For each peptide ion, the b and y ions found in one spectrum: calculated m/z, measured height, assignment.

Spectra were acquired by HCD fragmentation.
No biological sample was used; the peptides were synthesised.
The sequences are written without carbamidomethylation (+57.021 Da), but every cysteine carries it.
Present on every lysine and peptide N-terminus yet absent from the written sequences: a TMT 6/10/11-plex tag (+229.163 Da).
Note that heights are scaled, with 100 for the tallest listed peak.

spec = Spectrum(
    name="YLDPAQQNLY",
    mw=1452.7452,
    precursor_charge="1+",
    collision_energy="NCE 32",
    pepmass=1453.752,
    mz_array=[393.234,506.318,621.345,718.397,789.434,833.415,917.493,1045.552,1159.594,1272.679],
    intensity_array=[13.00,11.00,100.00,4.00,12.00,5.00,15.00,11.00,16.00,7.00],
    annotation=["b1","b2","b3","b4","b5","y7","b6","b7","b8","b9"]
)

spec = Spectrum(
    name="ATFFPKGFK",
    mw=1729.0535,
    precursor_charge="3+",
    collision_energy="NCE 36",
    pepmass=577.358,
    mz_array=[301.207,376.276,402.255,469.315,517.842,523.344,549.323,575.855,580.366,591.376,604.366,664.910,677.900,696.392,715.434,1034.676,1181.745],
    intensity_array=[31.01,37.01,29.00,3.00,100.00,7.00,50.00,21.00,36.01,37.01,9.00,24.00,12.00,50.98,38.99,35.01,7.00],
    annotation=["b1","y1","b2","y4++","y5++","y2","b3","b6++","y3","y6++","b7++","y7++","b8++","b4","y8++","y5","y6"]
)

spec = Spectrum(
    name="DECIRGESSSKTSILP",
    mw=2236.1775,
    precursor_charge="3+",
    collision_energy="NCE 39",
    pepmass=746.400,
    mz_array=[116.071,229.155,345.197,452.231,474.240,480.742,545.263,588.779,634.270,675.812,745.922,747.354,854.440,903.456,904.964,947.001,948.480,1005.022,1061.564,1334.736,1350.616],
    intensity_array=[100.00,25.00,84.40,17.19,23.44,4.69,21.88,1.56,37.50,4.69,23.44,17.19,7.81,9.38,9.38,7.81,14.06,7.81,9.38,4.69,3.12],
    annotation=["y1","y2","b1","b5++","b2","b6++","b7++","b8++","b3","b10++","y12++","b4","b11++","b5","b12++","y15++","b13++","b14++","b15++","y11","b10"]
)

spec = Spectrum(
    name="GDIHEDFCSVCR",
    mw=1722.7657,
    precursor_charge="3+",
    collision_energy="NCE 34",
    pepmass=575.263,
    mz_array=[175.119,287.192,326.684,335.150,391.206,402.219,414.678,434.218,448.719,515.303,521.250,522.253,602.269,605.242,652.362,661.784,681.281,828.349,896.431,943.376,1072.419],
    intensity_array=[25.00,3.00,58.01,7.00,27.00,100.00,2.00,7.00,77.98,96.00,25.00,20.00,4.00,25.00,12.00,13.00,30.00,29.00,3.00,34.01,30.00],
    annotation=["y1","b1","b4++","y2","b5++","b2","y6++","y3","b6++","b3","y4","b7++","b8++","y9++","b4","y10++","y5","y6","b6","y7","y8"]
)

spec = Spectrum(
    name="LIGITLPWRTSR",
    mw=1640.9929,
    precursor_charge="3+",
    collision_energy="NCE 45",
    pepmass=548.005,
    mz_array=[175.119,260.154,262.151,343.254,363.199,401.720,456.338,458.262,508.785,513.360,519.300,593.838,626.444,650.380,705.379,727.492,734.448,802.432,840.576,915.516,1016.564,1186.669],
    intensity_array=[36.01,1.00,7.00,47.00,13.00,11.00,25.00,4.00,2.00,100.00,1.00,5.00,43.99,7.00,1.00,21.00,2.00,9.00,2.00,2.00,3.00,4.00],
    annotation=["y1","y4++","y2","b1","y3","y6++","b2","y7++","y8++","b3","y4","y10++","b4","y11++","y5","b5","b11++","y6","b6","y7","y8","y10"]
)

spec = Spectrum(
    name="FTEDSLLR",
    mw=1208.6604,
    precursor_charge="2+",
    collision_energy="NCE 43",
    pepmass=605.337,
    mz_array=[175.119,288.203,377.239,401.287,478.286,488.319,603.346,607.329,722.356,732.389,809.388,833.436,922.472],
    intensity_array=[74.02,7.00,18.01,10.00,13.00,85.99,16.00,18.01,100.00,5.00,70.02,15.00,13.00],
    annotation=["y1","y2","b1","y3","b2","y4","y5","b3","b4","y6","b5","y7","b6"]
)

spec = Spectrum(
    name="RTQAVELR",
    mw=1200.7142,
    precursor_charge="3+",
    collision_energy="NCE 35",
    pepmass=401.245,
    mz_array=[175.119,193.639,244.163,258.661,288.203,308.192,343.711,393.245,417.246,457.766,487.319,514.309,516.314,587.351,686.415,715.410,785.483,816.457,914.526],
    intensity_array=[37.99,4.00,2.00,3.00,64.01,4.00,11.00,22.00,29.00,100.00,10.00,13.00,21.00,14.00,2.00,3.00,1.00,3.00,3.00],
    annotation=["y1","b1++","b2++","y4++","y2","b3++","b4++","b5++","y3","b6++","b2","b7++","y4","y5","b4","y6","b5","y7","b6"]
)

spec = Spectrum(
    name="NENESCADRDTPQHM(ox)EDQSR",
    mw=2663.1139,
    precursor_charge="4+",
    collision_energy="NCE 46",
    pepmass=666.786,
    mz_array=[175.119,262.151,344.213,390.210,473.256,505.237,587.299,634.279,653.288,710.802,716.341,761.326,781.315,803.373,809.852,851.366,873.881,918.373,963.404,1034.441,1149.468],
    intensity_array=[43.99,12.00,40.99,100.00,52.98,36.01,54.98,49.00,11.00,73.00,42.99,25.00,8.00,16.00,5.00,12.00,27.00,4.00,9.00,4.00,17.00],
    annotation=["y1","y2","b1","y3","b2","y4","b3","y5","b9++","b10++","b4","b11++","y6","b5","b12++","y14++","b13++","y7","b6","b7","b8"]
)

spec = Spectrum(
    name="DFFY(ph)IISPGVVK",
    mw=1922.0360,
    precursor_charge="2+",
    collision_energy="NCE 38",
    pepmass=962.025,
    mz_array=[345.197,376.276,475.344,492.266,574.413,631.434,639.334,728.487,815.519,882.364,928.603,995.448,1041.687,1108.532,1195.564,1284.717,1431.785,1448.706],
    intensity_array=[70.02,85.99,36.01,37.01,7.00,11.00,42.99,100.00,54.98,60.01,25.00,41.99,10.00,23.00,8.00,6.00,3.00,4.00],
    annotation=["b1","y1","y2","b2","y3","y4","b3","y5","y6","b4","y7","b5","y8","b6","b7","y9","y10","b10"]
)

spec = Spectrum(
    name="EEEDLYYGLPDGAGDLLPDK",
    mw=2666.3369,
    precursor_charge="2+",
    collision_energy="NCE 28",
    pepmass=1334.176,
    mz_array=[376.276,588.355,701.440,732.325,814.524,845.409,986.572,1008.472,1114.631,1171.536,1228.557,1326.710,1341.641,1439.794,1496.816,1553.721,1659.879],
    intensity_array=[50.00,100.00,14.28,35.72,28.56,21.42,7.14,35.72,42.85,28.56,21.42,71.44,71.44,7.14,21.42,28.56,7.14],
    annotation=["y1","y3","y4","b4","y5","b5","y7","b6","y9","b7","b8","y11","b9","y12","y13","b11","y14"]
)

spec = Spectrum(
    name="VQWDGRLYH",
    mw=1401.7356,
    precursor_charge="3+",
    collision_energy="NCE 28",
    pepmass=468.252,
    mz_array=[156.077,319.140,323.177,329.239,380.690,432.224,457.297,473.730,486.267,537.759,542.809,624.340,643.377,645.347,758.403,760.374,946.453,1074.512],
    intensity_array=[66.02,3.00,85.99,10.00,2.00,2.00,27.00,2.00,21.00,2.00,18.99,100.00,4.00,14.00,64.99,16.00,7.00,1.00],
    annotation=["y1","y2","y5++","b1","y6++","y3","b2","y7++","b6++","y8++","b7++","b8++","b3","y5","b4","y6","y7","y8"]
)

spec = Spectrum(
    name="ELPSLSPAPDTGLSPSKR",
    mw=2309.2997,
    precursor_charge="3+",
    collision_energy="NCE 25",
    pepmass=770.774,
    mz_array=[359.213,472.297,537.827,643.867,727.912,769.466,771.428,856.498,920.012,976.554,1024.588,1236.667],
    intensity_array=[2.00,5.00,9.00,3.00,3.00,1.00,100.00,2.00,7.00,2.00,1.00,2.00],
    annotation=["b1","b2","y8++","y10++","y12++","b5","y13++","b6","y16++","y17++","b8","b10"]
)